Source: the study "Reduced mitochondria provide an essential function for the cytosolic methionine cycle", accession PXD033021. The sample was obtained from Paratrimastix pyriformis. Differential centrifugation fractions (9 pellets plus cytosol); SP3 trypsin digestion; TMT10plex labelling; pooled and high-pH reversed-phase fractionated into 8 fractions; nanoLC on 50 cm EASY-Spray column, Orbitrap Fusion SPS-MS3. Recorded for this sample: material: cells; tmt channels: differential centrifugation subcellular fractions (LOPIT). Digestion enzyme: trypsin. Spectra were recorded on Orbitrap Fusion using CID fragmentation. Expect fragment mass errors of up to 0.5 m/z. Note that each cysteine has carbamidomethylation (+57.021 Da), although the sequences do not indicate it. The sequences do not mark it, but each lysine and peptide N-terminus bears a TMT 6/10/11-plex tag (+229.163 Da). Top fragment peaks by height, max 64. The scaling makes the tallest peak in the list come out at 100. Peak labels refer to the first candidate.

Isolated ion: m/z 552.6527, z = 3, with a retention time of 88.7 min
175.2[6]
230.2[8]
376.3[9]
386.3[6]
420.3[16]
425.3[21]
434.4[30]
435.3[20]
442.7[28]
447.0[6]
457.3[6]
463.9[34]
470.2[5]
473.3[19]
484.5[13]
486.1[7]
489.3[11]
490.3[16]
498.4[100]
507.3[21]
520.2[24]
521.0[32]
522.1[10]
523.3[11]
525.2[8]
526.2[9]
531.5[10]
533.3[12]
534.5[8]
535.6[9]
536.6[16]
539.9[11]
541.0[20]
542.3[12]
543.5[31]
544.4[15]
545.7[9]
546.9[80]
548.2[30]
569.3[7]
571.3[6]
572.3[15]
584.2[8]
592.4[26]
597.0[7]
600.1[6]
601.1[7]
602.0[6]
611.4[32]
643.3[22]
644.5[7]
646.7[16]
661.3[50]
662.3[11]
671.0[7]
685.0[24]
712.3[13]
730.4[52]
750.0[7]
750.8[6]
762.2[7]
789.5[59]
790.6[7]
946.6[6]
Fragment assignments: 175.2 [y1 +R]; 548.2 [y4 +LFL]; 661.3 [y5 +L]; 789.5 [y6 +Q]; 463.9 [y7 2+ +H]; 507.3 [y8 2+ +S]; 592.4 [y10 2+ +VA]; 473.3 [b3 +GGE]; 572.3 [b4 +V]; 643.3 [b5 +A]; 730.4 [b6 +S]; 434.4 [b7 2+ +H]; 498.4 [b8 2+ +Q]; 611.4 [b10 2+ +LL]; 685.0 [b11 2+ +F]; 425.3 [b7-H2O 2+]; 489.3 [b8-H2O 2+]; 545.7 [b9-H2O 2+]; 546.9 [parent-H2O 3+]; 662.3 [y5 isotope]; 790.6 [y6 isotope]
Suggested sequence: GGEVASHQLLFLR
Assignment confidence: near certain, 99%
Elemental formula: C72[13C]4H123N20[15N]O20; Theoretical neutral mass: 1654.9358 Da; Bond coverage: 10 of 12; Residues the ladder does not order: G1-E3